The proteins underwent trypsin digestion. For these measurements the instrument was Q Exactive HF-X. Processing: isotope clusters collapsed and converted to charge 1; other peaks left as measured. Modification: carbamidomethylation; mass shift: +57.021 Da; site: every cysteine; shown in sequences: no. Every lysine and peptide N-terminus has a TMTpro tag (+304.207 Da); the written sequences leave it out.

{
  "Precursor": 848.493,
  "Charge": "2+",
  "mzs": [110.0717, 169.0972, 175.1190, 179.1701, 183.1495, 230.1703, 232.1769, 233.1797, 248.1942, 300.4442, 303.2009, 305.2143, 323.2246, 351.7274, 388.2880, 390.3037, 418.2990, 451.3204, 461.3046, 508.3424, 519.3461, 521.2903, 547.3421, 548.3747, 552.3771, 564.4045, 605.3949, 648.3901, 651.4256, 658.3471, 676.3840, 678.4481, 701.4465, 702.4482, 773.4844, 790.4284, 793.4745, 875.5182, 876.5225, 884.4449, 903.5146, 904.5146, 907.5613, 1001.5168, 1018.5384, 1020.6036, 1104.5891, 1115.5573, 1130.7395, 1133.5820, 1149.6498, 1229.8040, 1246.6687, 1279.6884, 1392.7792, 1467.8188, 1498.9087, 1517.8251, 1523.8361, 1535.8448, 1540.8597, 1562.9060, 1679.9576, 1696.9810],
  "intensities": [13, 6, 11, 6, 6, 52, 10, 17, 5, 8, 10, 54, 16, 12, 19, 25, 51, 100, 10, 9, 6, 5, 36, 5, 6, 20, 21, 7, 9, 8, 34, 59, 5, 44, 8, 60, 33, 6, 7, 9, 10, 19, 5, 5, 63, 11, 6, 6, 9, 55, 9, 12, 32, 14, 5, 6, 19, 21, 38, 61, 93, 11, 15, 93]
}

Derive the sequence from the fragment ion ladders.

Precursor m/z 848.493 at 2+ works out to 1694.971 Da neutral mass.

Series: y; read from: C-terminus; start: water plus a proton (19.018):
y1 451.3204: +432.3026 = K(+304.21)
y2 564.4045: +113.0841 = L/I
y3 678.4481: +114.0436 = N
y4 793.4745: +115.0264 = D
y6 1020.6036: +227.1291 = maybe A + R, or L/I + N, or Q + V; order not shown
y7 1149.6498: +129.0462 = E
MH+ minus the last y ion: 546.33 = maybe E + L/I, after taking off the terminal +304.21; order not shown

b ladder, read from the N-terminal end, beginning with a proton (1.007):
b1 418.2990: +417.2917 = L/I with the terminal +304.21
b2 547.3421: +129.0431 = E
b3 676.3840: +129.0419 = E
b4 790.4284: +114.0444 = N
b5 903.5146: +113.0862 = L/I
b6 1018.5384: +115.0238 = D
MH+ minus water minus the last b ion: 659.43 = an unassigned stretch

The peptide LEENIDNIK is the match, with a theoretical mass of 1694.970 Da. Note that the steps do not separate L from I.

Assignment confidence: high
Explained peaks: 305.2143 is cleaved tag, 390.3037 is a1+, 418.2990 is b1+, 451.3204 is y1+, 519.3461 is a2+, 547.3421 is b2+, 564.4045 is y2+, 648.3901 is a3+, 676.3840 is b3+, 678.4481 is y3+, 790.4284 is b4+, 793.4745 is y4+, 875.5182 is a5+, 876.5225 is a5+ 13C, 903.5146 is b5+, 1001.5168 is b6-NH3+, 1018.5384 is b6+, 1020.6036 is y6+, 1115.5573 is b7-NH3+, 1149.6498 is y7+